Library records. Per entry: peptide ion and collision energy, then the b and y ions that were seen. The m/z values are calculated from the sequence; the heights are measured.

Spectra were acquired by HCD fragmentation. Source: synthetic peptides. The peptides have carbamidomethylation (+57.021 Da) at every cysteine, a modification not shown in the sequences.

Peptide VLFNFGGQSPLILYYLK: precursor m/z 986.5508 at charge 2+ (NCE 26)
147.11(12%) y1
213.16(42%) b2
260.20(20%) y2
360.23(12%) b3
423.26(29%) y3
474.27(27%) b4
586.32(46%) y4
621.34(24%) b5
699.41(46%) y5
806.94(10%) y14²⁺
880.47(28%) y15²⁺
950.47(25%) b9
1022.63(47%) y8
1109.66(64%) y9
1294.74(34%) y11
1351.76(100%) y12
1498.83(32%) y13

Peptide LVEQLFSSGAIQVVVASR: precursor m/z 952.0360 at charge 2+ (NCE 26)
175.12(16%) y1
213.16(15%) b2
262.15(8%) y2
333.19(32%) y3
432.26(33%) y4
470.26(25%) b4
531.32(22%) y5
583.34(40%) b5
630.39(9%) y6
730.41(22%) b6
758.45(34%) y7
871.54(23%) y8
895.49(8%) y17²⁺
999.59(68%) y10
1032.54(9%) b10
1086.63(59%) y11
1173.66(100%) y12
1320.73(97%) y13
1433.81(25%) y14

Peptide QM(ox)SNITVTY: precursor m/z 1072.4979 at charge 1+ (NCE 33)
182.08(6%) y1
276.10(100%) b2
283.13(33%) y2
363.13(25%) b3
477.18(72%) b4
590.26(34%) b5
790.38(6%) b7
891.42(4%) b8

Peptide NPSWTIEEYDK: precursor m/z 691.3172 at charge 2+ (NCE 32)
147.11(22%) y1
212.10(86%) b2
262.14(25%) y2
299.14(18%) b3
425.20(37%) y3
485.21(2%) b4
542.25(4%) y8²⁺
554.25(31%) y4
586.26(2%) b5
634.30(52%) y10²⁺
683.29(55%) y5
796.37(47%) y6
897.42(100%) y7
957.43(1%) b8
1083.50(75%) y8
1120.49(1%) b9
1170.53(35%) y9
1267.58(4%) y10

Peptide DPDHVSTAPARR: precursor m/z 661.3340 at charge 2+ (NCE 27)
175.12(2%) y1
465.17(1%) b4
497.78(24%) y9²⁺
555.29(4%) y10²⁺
603.82(100%) y11²⁺
758.43(2%) y7
1147.55(1%) b11

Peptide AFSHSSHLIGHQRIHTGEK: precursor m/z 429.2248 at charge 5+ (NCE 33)
147.11(77%) y1
167.09(24%) y3²⁺
219.11(20%) b2
276.16(13%) y2
333.18(50%) y3
369.20(5%) y9³⁺
377.67(5%) b7²⁺
388.21(8%) y10³⁺
425.90(5%) y11³⁺
434.22(53%) y4
484.77(20%) y8²⁺
509.28(23%) y13³⁺
538.29(8%) y14³⁺
553.30(34%) y9²⁺
567.30(17%) y15³⁺
571.28(27%) y5
581.81(100%) y10²⁺
612.99(6%) y16³⁺
638.35(82%) y11²⁺
684.37(6%) y6
694.89(41%) y12²⁺
763.42(7%) y13²⁺
840.47(15%) y7
850.45(7%) y15²⁺
968.53(8%) y8
1162.61(8%) y10

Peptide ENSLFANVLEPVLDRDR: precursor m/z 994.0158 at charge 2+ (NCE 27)
175.12(81%) y1
244.09(10%) b2
290.15(9%) y2
331.12(11%) b3
444.21(11%) b4
446.25(72%) y3
561.27(7%) y4
662.31(7%) b6
663.36(8%) y11²⁺
674.36(9%) y5
698.88(8%) y12²⁺
772.41(22%) y13²⁺
776.36(9%) b7
870.48(100%) y7
872.47(19%) y15²⁺
875.43(16%) b8
929.49(64%) y16²⁺
988.51(18%) b9
1112.61(15%) y9
1117.55(26%) b10
1325.72(7%) y11
1396.75(7%) y12
1541.78(9%) b14
1812.91(40%) b16

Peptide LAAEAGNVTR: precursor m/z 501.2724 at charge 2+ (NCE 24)
175.12(4%) y1
185.13(81%) b2
256.17(29%) b3
276.17(9%) y2
309.17(2%) y6²⁺
373.69(4%) y7²⁺
375.24(5%) y3
385.21(20%) b4
409.21(36%) y8²⁺
444.73(9%) y9²⁺
456.25(10%) b5
489.28(7%) y4
513.27(1%) b6
546.30(61%) y5
617.34(77%) y6
627.31(1%) b7
726.38(2%) b8
746.38(42%) y7
817.42(100%) y8
827.43(1%) b9
888.45(26%) y9